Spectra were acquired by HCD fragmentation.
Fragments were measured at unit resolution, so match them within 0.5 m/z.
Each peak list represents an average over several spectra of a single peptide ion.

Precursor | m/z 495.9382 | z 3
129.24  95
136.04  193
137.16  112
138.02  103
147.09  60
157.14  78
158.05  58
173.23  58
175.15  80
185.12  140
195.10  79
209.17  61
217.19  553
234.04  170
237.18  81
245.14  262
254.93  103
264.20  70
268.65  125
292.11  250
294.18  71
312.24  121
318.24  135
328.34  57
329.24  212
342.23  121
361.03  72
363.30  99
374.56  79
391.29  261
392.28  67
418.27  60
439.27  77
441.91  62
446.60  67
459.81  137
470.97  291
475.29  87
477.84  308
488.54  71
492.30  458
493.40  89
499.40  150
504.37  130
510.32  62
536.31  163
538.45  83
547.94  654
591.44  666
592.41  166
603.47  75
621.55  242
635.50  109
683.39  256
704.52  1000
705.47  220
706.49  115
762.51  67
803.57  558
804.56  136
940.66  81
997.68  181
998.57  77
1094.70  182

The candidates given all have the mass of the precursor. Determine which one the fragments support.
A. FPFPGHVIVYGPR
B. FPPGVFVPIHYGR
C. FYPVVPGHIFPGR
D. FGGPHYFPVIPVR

FPFPGHVIVYGPR, choice A. Ion matches (b and y): 18 for A, 4 for B, 4 for C and 3 for D.

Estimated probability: 99%
Peak assignments: 175.15 = y1 +R, 329.24 = y3 +GP, 492.30 = y4 +Y, 591.44 = y5 +V, 704.52 = y6 +I, 803.57 = y7 +V, 940.66 = y8 +H, 470.97 = y8++, 997.68 = y9 +G, 499.40 = y9++, 1094.70 = y10 +P, 547.94 = y10++, 621.55 = y11++ +F, 245.14 = b2 +FP, 683.39 = b6, 342.23 = b6++, 157.14 = y1-H2O, 312.24 = y3-NH3, 475.29 = y4-NH3, 217.19 = a2, 136.04 = immonium Y, 493.40 = y4 isotope, 592.41 = y5 isotope, 705.47 = y6 isotope, 804.56 = y7 isotope, 998.57 = y9 isotope